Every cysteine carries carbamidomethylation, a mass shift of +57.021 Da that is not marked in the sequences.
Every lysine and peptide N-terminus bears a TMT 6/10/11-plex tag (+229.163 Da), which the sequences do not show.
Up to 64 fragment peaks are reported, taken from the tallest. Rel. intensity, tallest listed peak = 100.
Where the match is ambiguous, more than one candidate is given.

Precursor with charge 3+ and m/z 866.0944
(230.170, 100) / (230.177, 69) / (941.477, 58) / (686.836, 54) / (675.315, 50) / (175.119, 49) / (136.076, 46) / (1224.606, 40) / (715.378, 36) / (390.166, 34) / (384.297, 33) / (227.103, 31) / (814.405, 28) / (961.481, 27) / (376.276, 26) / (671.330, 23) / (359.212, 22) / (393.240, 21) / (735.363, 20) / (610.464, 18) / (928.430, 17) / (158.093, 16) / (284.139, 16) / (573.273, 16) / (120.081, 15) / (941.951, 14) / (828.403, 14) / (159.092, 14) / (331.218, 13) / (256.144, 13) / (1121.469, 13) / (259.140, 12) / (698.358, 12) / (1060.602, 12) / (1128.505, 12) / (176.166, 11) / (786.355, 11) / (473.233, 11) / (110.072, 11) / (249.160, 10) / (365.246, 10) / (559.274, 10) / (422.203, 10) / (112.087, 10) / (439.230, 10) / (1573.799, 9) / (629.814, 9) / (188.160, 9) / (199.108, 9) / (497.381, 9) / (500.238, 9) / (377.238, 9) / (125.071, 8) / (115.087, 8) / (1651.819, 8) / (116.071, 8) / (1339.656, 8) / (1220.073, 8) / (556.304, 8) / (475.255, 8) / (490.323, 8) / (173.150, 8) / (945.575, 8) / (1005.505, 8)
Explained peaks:
m/z 175.119: y1
m/z 439.230: y3
m/z 715.378: y5
m/z 941.477: y7
m/z 1224.606: y9
m/z 1651.819: y13
m/z 961.481: y16++
m/z 359.212: b1
m/z 675.315: b5
m/z 473.233: b8++
m/z 573.273: b10++
m/z 629.814: b11++
m/z 686.836: b12++
m/z 735.363: b13++
m/z 828.403: b14++
m/z 158.093: y1-NH3
m/z 259.140: y2-NH3
m/z 422.203: y3-NH3
m/z 698.358: y5-NH3
m/z 928.430: b8-NH3
m/z 500.238: b9-NH3++
m/z 1128.505: b10-NH3
m/z 331.218: a1
m/z 199.108: PE-CO internal
m/z 227.103: PE internal
m/z 256.144: PW-CO internal
m/z 284.139: PW internal
m/z 390.166: PEY internal
m/z 112.087: immonium R-NH3
m/z 136.076: immonium Y
m/z 159.092: immonium W
m/z 230.170: cleaved tag
Possible identities: {"EGSGDGGRAELNPWPEYIYTR": "very strong, 99%"}
Modifications: only the fixed ones
Elemental formula: C112[13C]4H171N30[15N]O37
Monoisotopic mass: 2595.2557 Da
Intensity explained: 63%
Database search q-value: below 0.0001
Source protein: Threonine--tRNA ligase 1, cytoplasmic (TARS1, P26639)
Taxon: Homo sapiens

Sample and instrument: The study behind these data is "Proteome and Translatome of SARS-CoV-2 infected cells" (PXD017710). The biological material was derived from Homo sapiens. Conditions of this sample: run type: fraction series; material: cells; fraction: 3. Digestion protease: trypsin. Fragmentation was carried out by HCD, with Q Exactive HF as the instrument.